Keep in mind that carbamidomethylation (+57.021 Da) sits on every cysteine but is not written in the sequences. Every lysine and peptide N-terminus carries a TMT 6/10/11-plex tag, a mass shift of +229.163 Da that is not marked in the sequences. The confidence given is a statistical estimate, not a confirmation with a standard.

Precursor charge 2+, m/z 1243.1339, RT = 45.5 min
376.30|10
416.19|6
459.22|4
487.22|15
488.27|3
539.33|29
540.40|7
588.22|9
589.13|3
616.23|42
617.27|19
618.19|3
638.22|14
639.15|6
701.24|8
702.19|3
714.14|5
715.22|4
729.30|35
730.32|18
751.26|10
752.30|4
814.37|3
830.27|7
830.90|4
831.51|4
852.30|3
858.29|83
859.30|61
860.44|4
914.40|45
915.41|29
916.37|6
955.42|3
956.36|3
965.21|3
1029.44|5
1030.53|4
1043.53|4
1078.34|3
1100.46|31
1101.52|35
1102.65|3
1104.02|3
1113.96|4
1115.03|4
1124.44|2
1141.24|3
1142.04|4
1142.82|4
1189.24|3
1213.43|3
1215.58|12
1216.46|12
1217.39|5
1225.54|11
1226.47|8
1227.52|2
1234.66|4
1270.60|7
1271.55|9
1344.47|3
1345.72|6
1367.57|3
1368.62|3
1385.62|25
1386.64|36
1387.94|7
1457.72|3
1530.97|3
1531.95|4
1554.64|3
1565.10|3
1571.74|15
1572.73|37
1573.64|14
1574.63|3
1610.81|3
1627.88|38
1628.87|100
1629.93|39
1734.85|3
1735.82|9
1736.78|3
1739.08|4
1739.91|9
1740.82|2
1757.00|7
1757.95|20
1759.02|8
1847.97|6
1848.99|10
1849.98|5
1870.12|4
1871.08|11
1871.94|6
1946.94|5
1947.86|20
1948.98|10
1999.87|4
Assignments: 376.30 -> y1 +K; 539.33 -> y2 +Y; 638.22 -> y3 +V; 751.26 -> y4 +L; 914.40 -> y5 +Y; 1029.44 -> y6 +D; 1100.46 -> y7 +A; 1215.58 -> y8 +D; 1344.47 -> y9 +E; 1627.88 -> y11 +PW; 814.37 -> y11^2; 416.19 -> b2 +EG; 487.22 -> b3 +A; 616.23 -> b4 +E; 729.30 -> b5 +I; 858.29 -> b6 +E; 955.42 -> b7 +P; 1270.60 -> b9 +WE; 1385.62 -> b10 +D; 1571.74 -> b12 +AD; 1734.85 -> b13 +Y; 1847.97 -> b14 +L; 1946.94 -> b15 +V; 1610.81 -> y11-NH3; 1739.91 -> y12-NH3; 1367.57 -> b10-H2O; 459.22 -> a3; 588.22 -> a4; 701.24 -> a5; 830.27 -> a6; 488.27 -> b3 M+1; 540.40 -> y2 M+1; 617.27 -> b4 M+1; 639.15 -> y3 M+1; 730.32 -> b5 M+1; 752.30 -> y4 M+1; 915.41 -> y5 M+1; 1030.53 -> y6 M+1; 1740.82 -> y12-NH3 M+1
First choice: EGAEIEPWEDADYLVYK (high, 99%)
Chemical formula: C109[13C]8H171N21[15N]2O36
Mass error: +2.7 ppm
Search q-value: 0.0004
Source protein: USP6 N-terminal-like protein (USP6NL, Q92738)
Location: 27-43
Observed mass: 2484.253 Da
Residues whose order the peaks leave open: E1-G2

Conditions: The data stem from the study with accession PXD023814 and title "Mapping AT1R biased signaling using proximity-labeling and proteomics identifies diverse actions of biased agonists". Sampled organism(s): Homo sapiens. Sample details: material: cells (streptavidin-enriched proximity-labeled proteins); genotype: doxycycline-inducible AT1R-APEX overexpression; extract: biotin-streptavidin enrichment; method: TMT multiplexed labeling, Orbitrap. The proteins underwent trypsin digestion. Fragment ions were generated by CID. Fragment m/z values are accurate only to about 0.5.